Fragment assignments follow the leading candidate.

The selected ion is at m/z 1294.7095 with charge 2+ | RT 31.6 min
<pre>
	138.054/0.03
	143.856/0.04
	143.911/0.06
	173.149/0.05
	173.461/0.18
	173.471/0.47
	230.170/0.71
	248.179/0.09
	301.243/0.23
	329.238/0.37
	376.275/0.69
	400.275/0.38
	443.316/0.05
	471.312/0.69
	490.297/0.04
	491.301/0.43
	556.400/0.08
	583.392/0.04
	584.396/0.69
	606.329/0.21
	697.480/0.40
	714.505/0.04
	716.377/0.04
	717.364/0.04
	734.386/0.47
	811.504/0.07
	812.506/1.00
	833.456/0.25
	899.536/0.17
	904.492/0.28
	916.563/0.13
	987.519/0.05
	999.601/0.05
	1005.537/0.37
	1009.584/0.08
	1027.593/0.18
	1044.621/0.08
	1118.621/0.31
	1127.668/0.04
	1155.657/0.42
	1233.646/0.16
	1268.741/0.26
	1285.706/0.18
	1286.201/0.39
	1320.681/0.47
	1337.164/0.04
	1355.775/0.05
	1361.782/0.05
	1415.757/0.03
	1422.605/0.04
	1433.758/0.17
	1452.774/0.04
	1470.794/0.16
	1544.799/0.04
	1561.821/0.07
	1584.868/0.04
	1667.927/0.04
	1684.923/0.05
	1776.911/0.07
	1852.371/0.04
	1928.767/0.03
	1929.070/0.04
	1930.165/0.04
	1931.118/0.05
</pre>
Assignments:
376.275: y1
491.301: y2
606.329: y3
734.386: y4
833.456: y5
904.492: y6
1005.537: y7
1118.621: y8
1233.646: y9
1320.681: y10
1433.758: y11
1561.821: y12
1776.911: y14
329.238: b1
400.275: b2
471.312: b3
584.396: b4
697.480: b5
812.506: b6
899.536: b7
1027.593: b8
1155.657: b9
1268.741: b10
1355.775: b11
1470.794: b12
1684.923: b14
716.377: y4-H2O
717.364: y4-NH3
987.519: y7-H2O
1415.757: y11-H2O
1544.799: y12-NH3
1009.584: b8-H2O
1452.774: b12-H2O
301.243: a1
443.316: a3
556.400: a4
999.601: a8
1285.706: p-H2O^2
1286.201: p-NH3^2
230.170: whole tag
Top hit: (+229.16)-VAALLDSQQISDITAVQDDK(+229.16) (almost certain)
Modified residues: a TMT 6/10/11-plex tag on the N-terminus and a TMT 6/10/11-plex tag on K20; Elemental formula: C106[13C]8H192N26[15N]2O39; Calculated monoisotopic mass: 2587.4111 Da; Precursor mass error: -2.6 ppm; Intensity explained: 86%; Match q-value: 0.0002; Precursor neutral mass: 2587.404 Da

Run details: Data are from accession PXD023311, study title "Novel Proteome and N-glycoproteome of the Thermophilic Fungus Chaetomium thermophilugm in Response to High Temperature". Sample species: Thermochaetoides thermophila. The sample: strain: CGMCC 3.17990; material: mycelium; medium: CCM medium; time: 3 days growth; temperature: 30, 50 and 55 °C mixed in one TMT set; fraction: 15. Proteins were digested with trypsin. Precursors were fragmented using HCD; instrument: Q Exactive Plus.